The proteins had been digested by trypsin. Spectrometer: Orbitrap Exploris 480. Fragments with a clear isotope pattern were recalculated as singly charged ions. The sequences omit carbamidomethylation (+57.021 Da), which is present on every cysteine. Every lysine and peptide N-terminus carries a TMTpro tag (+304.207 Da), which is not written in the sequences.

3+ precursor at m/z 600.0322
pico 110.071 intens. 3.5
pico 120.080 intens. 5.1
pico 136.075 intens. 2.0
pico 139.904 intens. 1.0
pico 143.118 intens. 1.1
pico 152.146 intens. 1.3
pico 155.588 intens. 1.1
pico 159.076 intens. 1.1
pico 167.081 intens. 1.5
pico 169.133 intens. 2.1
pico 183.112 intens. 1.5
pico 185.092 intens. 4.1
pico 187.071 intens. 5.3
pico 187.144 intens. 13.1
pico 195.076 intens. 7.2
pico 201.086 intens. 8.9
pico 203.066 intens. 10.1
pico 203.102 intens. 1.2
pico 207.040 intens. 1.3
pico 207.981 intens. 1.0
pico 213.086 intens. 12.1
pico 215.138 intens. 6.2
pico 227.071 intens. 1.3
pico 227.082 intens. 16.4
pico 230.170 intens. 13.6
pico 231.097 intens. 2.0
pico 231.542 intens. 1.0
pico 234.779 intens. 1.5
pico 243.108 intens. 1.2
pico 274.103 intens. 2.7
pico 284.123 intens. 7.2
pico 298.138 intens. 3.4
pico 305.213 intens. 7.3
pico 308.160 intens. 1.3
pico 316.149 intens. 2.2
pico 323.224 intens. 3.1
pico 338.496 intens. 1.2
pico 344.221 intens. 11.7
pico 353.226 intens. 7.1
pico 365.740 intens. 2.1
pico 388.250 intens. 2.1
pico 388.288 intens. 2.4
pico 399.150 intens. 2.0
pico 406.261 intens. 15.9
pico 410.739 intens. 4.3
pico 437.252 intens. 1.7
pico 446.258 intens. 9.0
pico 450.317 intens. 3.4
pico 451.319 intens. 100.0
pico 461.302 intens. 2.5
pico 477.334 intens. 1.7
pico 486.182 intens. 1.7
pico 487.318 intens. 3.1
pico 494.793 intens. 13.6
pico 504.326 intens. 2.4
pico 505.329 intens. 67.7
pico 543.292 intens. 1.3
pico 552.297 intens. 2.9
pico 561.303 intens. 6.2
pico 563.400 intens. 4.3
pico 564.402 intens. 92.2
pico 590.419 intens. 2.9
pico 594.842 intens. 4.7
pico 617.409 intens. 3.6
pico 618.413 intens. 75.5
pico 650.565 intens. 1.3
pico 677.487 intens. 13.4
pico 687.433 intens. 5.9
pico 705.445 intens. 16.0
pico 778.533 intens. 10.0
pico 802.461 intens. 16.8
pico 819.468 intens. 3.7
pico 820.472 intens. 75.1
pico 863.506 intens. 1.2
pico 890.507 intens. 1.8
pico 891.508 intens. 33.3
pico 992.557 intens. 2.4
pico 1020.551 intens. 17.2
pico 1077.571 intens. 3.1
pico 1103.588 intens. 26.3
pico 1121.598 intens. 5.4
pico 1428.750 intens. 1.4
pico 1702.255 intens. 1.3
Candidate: TVLSDAETLLK, probability 99%
Modifications: only the fixed ones | Molecular formula: C68[13C]14H142N14[15N]4O25 | Mass error: +0.2 ppm | Explained intensity: 78% | Bond coverage: 10 of 10 | Measured neutral mass: 1797.075 Da
Annotated peaks:
DA-CO internal 159.08
DA internal 187.07
TL-CO internal 187.14
AE internal 201.09
SD internal 203.07
ET-CO internal 203.10
ET-H2O internal 213.09
TL internal 215.14
ET internal 231.10
SDA internal 274.10
LSD-H2O internal 298.14
whole tag 305.21
LSD internal 316.15
b1 406.26
y1 451.32
a2 477.33
b2-H2O 487.32
b2 505.33
y2 564.40
a3 590.42
b3 618.41
y3 677.49
b4-H2O 687.43
b4 705.45
y4 778.53
b5-H2O 802.46
b5 820.47
b6 891.51
a7 992.56
b7 1020.55
b8-H2O 1103.59
b8 1121.60